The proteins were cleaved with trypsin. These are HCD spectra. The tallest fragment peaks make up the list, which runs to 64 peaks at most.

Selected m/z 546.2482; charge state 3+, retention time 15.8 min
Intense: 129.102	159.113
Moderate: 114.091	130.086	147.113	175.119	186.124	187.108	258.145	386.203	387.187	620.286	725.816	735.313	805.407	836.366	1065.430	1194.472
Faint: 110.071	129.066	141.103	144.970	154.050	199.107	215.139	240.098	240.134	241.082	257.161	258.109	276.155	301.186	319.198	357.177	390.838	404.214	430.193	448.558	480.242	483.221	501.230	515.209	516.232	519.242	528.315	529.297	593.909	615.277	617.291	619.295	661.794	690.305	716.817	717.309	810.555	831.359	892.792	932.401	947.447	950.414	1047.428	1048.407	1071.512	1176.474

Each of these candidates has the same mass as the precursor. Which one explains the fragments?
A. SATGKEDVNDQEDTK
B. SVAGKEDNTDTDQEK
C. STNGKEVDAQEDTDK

Final answer: B, SVAGKEDNTDTDQEK.

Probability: 99%
Explained peaks: int(AG) 129.066 | y1-H2O 129.102 | y1-NH3 130.086 | y1 147.113 | a2 159.113 | int(GK) 186.124 | b2 187.108 | int(QE-H2O) 240.098 | b3-H2O 240.134 | int(AGK) 257.161 | int(QE) 258.109 | b3 258.145 | y2 276.155 | y3-H2O 386.203 | y3-NH3 387.187 | y3 404.214 | int(GKED) 430.193 | y4-H2O 501.230 | y4 519.242 | y5 620.286 | y11^2 661.794 | y12^2 690.305 | y13-H2O^2 716.817 | y6-H2O 717.309 | y13^2 725.816 | y6 735.313 | y7 836.366 | y8-H2O 932.401 | y8 950.414 | y9-H2O 1047.428 | y9-NH3 1048.407 | y9 1065.430 | y10-H2O 1176.474 | y10 1194.472